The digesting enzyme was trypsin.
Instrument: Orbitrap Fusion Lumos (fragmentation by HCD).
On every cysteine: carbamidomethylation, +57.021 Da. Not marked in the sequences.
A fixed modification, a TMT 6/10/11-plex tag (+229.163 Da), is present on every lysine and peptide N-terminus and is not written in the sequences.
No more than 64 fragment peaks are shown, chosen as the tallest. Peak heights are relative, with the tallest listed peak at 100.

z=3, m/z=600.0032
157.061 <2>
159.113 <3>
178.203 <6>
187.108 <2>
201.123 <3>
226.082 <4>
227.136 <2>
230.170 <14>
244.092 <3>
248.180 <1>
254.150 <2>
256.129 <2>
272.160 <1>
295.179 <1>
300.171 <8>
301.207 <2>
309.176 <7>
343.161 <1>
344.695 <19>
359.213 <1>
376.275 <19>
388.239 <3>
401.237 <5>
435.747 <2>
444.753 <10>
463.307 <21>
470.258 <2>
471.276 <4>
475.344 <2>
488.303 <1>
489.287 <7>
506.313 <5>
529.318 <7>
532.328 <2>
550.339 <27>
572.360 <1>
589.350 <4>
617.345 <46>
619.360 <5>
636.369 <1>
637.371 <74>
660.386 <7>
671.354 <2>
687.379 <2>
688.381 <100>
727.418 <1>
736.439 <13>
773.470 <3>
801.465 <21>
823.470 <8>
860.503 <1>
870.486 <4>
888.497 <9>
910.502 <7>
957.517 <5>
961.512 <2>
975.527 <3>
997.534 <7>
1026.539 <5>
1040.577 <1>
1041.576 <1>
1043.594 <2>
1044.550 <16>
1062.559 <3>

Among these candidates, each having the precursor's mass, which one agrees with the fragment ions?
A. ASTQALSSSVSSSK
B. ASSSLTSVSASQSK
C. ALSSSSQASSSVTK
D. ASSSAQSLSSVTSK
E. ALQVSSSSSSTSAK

A, ASTQALSSSVSSSK. Count of matched b and y ions: 17 for A, 4 for B, 3 for C, 5 for D and 2 for E.

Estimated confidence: 99%
Peaks accounted for: 688.381 b5, 637.371 y4, 617.345 b4, 550.339 y3, 801.465 b6, 463.307 y2, 376.275 y1, 1044.550 b9-H2O, 230.170 whole tag, 736.439 y5, 888.497 b7, 823.470 y6, 489.287 b3, 660.386 a5, 910.502 y7, 997.534 y8, 957.517 b8-H2O, 619.360 y4-H2O, 471.276 b3-H2O, 870.486 b7-H2O, 589.350 a4, 975.527 b8, 159.113 int(SV-CO), 201.123 int(LS), 388.239 b2, 773.470 a6, 1062.559 b9, 187.108 int(SV), 301.207 b1, 532.328 y3-H2O, 671.354 b5-NH3, 254.150 int(ALS-H2O), 272.160 int(ALS), 860.503 a7